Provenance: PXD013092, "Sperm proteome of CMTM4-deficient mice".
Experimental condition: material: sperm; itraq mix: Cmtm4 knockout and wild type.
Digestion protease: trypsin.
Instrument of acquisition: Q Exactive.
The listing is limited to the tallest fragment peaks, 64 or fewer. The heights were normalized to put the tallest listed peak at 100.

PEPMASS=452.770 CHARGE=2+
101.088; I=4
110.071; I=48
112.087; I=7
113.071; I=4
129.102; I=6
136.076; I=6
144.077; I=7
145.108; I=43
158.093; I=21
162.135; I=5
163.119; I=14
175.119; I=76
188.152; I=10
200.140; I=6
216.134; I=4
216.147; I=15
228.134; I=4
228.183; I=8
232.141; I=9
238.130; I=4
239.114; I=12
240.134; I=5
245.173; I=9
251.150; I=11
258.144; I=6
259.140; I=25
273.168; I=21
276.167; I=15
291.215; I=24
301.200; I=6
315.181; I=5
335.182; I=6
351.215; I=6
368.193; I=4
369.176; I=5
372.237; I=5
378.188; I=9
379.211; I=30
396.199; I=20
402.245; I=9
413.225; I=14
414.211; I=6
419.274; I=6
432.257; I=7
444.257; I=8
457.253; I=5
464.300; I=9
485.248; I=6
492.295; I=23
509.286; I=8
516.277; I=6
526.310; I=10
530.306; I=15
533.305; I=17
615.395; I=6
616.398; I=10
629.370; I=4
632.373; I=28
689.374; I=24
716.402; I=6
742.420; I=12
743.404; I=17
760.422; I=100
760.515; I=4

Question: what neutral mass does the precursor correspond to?
By the relation M = (m/z − 1.00728) × 2, M is 903.525 Da.

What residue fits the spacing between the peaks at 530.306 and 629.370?
Gap 99.064: valine (V), residue mass 99.068.

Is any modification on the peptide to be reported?
Yes, the peptide is modified: an iTRAQ 4-plex tag on the N-terminus.

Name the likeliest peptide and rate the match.
[iTRAQ4plex]-QVTGVTR
Reliability: almost certain

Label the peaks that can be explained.
112.087  immonium R-17
145.108  cleaved tag
158.093  y1-17
175.119  y1
240.134  VTG-18 internal
245.173  a1
258.144  VTG internal
259.140  y2-17
273.168  b1
276.167  y2
372.237  b2
432.257  y4
444.257  precursor-17^2
516.277  y5-17
530.306  b4
533.305  y5
629.370  b5
632.373  y6

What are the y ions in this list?
y1, y2, y4, y5 and y6.

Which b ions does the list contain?
b1, b2, b4 and b5.